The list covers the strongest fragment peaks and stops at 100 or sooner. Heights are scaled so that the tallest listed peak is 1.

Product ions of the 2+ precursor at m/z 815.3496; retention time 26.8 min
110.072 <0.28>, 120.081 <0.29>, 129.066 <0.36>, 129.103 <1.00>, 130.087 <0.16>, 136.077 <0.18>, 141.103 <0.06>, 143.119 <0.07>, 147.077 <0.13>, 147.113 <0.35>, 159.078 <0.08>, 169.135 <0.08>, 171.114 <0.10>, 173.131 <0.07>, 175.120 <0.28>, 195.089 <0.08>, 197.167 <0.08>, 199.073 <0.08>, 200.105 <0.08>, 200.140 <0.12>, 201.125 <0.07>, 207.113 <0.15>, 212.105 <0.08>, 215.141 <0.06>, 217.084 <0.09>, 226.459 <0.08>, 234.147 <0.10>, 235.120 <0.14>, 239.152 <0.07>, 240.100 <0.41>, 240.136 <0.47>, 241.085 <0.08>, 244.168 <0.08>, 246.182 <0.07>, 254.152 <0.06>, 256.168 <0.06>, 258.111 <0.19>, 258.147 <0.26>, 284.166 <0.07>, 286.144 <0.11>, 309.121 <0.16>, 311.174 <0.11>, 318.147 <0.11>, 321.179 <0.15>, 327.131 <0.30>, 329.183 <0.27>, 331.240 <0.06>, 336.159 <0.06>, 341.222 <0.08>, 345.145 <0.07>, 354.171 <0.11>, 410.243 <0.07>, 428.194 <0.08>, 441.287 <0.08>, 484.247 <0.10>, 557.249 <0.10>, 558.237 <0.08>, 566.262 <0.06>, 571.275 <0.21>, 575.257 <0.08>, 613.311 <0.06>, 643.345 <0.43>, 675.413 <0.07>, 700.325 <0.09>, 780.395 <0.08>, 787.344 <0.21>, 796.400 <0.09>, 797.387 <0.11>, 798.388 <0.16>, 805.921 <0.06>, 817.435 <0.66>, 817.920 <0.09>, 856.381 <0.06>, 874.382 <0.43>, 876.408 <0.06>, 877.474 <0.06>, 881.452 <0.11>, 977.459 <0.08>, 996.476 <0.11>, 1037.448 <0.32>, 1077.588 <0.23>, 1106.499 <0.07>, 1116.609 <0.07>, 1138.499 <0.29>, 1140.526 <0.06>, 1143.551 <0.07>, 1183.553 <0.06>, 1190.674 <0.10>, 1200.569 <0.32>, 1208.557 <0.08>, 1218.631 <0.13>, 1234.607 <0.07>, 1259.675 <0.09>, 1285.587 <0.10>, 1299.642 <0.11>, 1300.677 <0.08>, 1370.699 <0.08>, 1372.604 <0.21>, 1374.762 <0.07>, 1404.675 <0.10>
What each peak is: 120.08 is imm F; 129.10 is y1-H2O; 130.09 is y1-NH3; 136.08 is imm Y; 147.11 is y1; 234.15 is y2; 240.10 is b2-H2O; 241.09 is b2-NH3; 258.11 is b2; 318.15 is internal SFT-H2O; 321.18 is y3; 327.13 is b3-H2O; 336.16 is internal SFT; 345.15 is b3; 484.25 is y4; 571.28 is y5; 575.26 is b5-H2O; 700.33 is y6; 787.34 is y7; 856.38 is y8-H2O; 874.38 is y8; 1037.45 is y9; 1138.50 is y10; 1285.59 is y11; 1372.60 is y12
First choice: EQSFTYSSESYSSK, confident, 99%
Modified residues: none; Theoretical neutral mass: 1628.6842 Da; Mass error: +0.3 ppm; Intensity explained: 38%; Bond coverage: 12 of 13; Observed mass: 1628.685 Da; Order not fixed by the main ion series: E1-Q2

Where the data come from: The peptides come from proteins digested with trypsin. Method used for fragmentation: HCD.